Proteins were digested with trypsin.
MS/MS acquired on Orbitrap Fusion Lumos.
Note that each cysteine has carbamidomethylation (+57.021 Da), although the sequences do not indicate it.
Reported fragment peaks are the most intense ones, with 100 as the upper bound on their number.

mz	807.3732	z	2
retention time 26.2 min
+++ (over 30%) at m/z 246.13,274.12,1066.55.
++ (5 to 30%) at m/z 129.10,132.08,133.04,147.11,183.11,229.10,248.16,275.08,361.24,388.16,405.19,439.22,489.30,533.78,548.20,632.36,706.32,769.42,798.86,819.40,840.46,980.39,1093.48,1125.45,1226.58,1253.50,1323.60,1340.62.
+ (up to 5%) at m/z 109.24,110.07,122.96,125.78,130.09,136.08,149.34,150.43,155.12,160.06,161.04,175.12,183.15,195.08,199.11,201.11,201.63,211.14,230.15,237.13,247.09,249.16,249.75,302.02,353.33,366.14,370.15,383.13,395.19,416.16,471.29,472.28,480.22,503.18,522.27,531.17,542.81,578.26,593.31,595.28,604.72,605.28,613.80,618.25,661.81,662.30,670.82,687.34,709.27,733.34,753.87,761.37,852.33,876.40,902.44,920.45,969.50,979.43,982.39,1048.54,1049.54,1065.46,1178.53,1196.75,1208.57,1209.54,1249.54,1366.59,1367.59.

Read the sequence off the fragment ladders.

Converting the precursor at m/z 807.3732 (2+) to neutral mass gives 1612.732 Da.

y series, read from the C-terminus, starting from water plus a proton (19.018):
y1 147.11: +128.09 = K
y2 248.16: +101.05 = T
y3 361.24: +113.08 = L/I
y4 489.30: +128.06 = Q
y5 632.36: +143.06 = E(+14.02)
y6 769.42: +137.06 = H
y7 840.46: +71.04 = A
y8 969.50: +129.04 = E
y9 1066.55: +97.05 = P
y10 1226.58: +160.03 = C(+57.02)
y11 1340.62: +114.04 = N
Last y ion to MH+: 273.12 = a gap that could be C(+57.02) + L/I, or S + W

b-ion series, N-terminus onward, starting at 1.007 (a proton):
b2 274.12: +273.11 = a gap that could be C(+57.02) + L/I, or S + W
b3 388.16: +114.04 = N
b4 548.20: +160.04 = C(+57.02)
b? 982.39: +434.19 = a stretch that the mass alone does not identify
b? 1125.45: +143.06 = E(+14.02)
b? 1253.50: +128.05 = Q
b? 1366.59: +113.09 = L/I
Last b ion to whole peptide (MH+, less water): 229.14 = a gap that could be K + T

That gives <273.11>NCPEAHE[Methyl]QLTK; these steps do not settle the rest. Leu and Ile weigh the same, so both are written L.

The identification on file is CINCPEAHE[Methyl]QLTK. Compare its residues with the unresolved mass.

The gap of 273.11 is C[Carbamidomethyl]I, calculated 273.115.
Its calculated mass is 1612.734 Da, and the precursor gives 1612.732.

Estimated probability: 90%
Fragment assignments: a2 (246.13) | y9 (1066.55) | b2 (274.12) | b3 (388.16) | y11 (1340.62) | a1 (133.04) | y10 (1226.58) | y6 (769.42) | y2 (248.16) | y1-18 (129.10) | y5 (632.36) | y7 (840.46) | y1 (147.11) | int. NC (275.08) | b4 (548.20) | y9^2+ (533.78) | y11-17 (1323.60) | int. PEAHE[Methyl]Q (706.32) | y4 (489.30) | precursor-17^2+ (798.86) | b10 (1253.50) | b9 (1125.45) | y3 (361.24) | y9-18 13C (1049.54) | int. NC-28 (247.09) | y9-18 (1048.54) | int. PEAHE[Methyl] (578.26) | y8 (969.50) | imm(H) (110.07) | b8 (982.39) | int. HE[Methyl]QL (522.27) | y11^2+ (670.82) | b4-17 (531.17) | y4-18 (471.29) | b11 13C (1367.59) | b11 (1366.59) | y1-17 (130.09) | y10-17^2+ (605.28) | y10^2+ (613.80) | y11-17^2+ (662.30) | y2-18 (230.15) | b10-18^2+ (618.25) | int. AHE[Methyl]Q (480.22) | y4-17 (472.28) | y10-18 (1208.57) | b3-18 (370.15) | y11-18^2+ (661.81)